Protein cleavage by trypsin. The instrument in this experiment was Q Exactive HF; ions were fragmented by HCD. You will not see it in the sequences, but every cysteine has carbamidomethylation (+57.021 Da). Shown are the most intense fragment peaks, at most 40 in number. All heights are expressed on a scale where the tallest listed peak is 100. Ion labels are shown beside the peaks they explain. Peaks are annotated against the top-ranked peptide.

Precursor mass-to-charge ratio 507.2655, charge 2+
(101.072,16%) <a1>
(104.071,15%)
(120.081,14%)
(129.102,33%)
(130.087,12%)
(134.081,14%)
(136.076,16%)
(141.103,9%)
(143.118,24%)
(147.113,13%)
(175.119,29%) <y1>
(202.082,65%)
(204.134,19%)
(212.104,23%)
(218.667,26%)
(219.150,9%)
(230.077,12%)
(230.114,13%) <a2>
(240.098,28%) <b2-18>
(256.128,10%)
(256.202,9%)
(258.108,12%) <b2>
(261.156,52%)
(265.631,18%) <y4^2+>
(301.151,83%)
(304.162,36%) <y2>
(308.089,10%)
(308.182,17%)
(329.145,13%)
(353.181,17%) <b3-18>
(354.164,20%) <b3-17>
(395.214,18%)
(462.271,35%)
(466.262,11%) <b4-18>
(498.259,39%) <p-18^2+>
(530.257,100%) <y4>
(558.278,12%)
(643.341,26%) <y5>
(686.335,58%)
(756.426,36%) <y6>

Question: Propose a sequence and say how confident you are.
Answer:
- QEILPEER (confident, 99%)